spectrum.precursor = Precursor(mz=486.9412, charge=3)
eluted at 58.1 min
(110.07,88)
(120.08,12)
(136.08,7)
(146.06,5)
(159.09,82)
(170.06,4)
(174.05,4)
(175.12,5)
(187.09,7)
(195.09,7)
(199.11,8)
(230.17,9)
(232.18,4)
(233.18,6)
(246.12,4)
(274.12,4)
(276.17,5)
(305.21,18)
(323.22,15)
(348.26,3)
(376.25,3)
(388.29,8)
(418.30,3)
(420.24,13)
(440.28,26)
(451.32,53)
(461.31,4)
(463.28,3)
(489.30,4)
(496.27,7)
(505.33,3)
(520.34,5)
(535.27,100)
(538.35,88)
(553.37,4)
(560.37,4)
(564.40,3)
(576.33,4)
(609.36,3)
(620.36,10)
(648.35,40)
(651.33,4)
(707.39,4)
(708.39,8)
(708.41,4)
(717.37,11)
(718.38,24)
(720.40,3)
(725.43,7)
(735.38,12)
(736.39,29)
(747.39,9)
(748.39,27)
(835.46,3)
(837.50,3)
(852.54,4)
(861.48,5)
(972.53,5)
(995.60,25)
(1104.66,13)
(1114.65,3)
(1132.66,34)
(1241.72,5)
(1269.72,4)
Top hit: (tmtpro)-DDLSWSK(tmtpro)
Reliability: firm, 99%
Not ruled out: nothing close
Modified residues: a TMTpro tag on the N-terminus and a TMTpro tag on K7 | Calculated mass: 1457.8011 Da | Mass error: +0.4 ppm | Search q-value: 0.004 | Protein's organism: Rattus norvegicus | Precursor neutral mass: 1457.802 Da | Order not fixed by the main ion series: none
Explained peaks: y1 451.32 | y2 538.35 | b1 420.24 | b2 535.27 | b3 648.35 | b4 735.38 | y2-H2O 520.34 | b4-H2O 717.37 | a3 620.36 | a4 707.39 | int(SW-CO) 246.12 | int(SW) 274.12 | imm. W 159.09 | tag ion 305.21

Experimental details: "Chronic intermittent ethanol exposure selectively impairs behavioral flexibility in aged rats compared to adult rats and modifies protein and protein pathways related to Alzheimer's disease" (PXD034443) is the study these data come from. Sampled organism(s): Rattus norvegicus. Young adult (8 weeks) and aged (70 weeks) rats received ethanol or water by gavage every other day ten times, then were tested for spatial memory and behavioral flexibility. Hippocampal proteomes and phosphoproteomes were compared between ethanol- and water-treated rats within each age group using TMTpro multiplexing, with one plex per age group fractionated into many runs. Experimental condition: material: hippocampus; time: aged (70 weeks old at start); tmt mix: ethanol gavage and water gavage rats; fraction: 24. enzyme=trypsin. Instrument = Q Exactive HF.